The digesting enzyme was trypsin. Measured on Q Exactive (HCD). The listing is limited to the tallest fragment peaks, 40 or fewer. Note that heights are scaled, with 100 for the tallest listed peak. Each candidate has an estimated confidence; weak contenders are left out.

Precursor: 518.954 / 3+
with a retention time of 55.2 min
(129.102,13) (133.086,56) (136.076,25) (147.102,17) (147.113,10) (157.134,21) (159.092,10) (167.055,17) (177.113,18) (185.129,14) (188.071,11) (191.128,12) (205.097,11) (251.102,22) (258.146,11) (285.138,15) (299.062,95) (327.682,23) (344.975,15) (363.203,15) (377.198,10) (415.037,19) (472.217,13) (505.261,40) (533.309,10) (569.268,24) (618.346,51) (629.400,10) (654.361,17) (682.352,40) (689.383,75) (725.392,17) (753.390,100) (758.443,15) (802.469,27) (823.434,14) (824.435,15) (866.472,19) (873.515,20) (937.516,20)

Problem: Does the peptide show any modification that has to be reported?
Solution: No, none.

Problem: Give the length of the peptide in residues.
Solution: 14 amino acid residues.

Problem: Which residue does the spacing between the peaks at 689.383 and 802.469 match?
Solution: Taking the difference yields 113.086, in agreement with leucine or isoleucine (L/I), residue mass 113.084.

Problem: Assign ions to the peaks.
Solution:
* 147.11 = y1
* 505.26 = y4
* 618.35 = y5
* 689.38 = y6
* 802.47 = y7
* 472.22 = b4
* 569.27 = b5
* 285.14 = b5 2+
* 682.35 = b6
* 753.39 = b7
* 377.20 = b7 2+
* 866.47 = b8
* 937.52 = b9
* 129.10 = y1-H2O
* 258.15 = y2-H2O
* 654.36 = a6
* 725.39 = a7
* 157.13 = internal-IA-CO
* 185.13 = internal-IA

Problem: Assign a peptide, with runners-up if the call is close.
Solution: {"DAREPIALALTQEK": "99%"}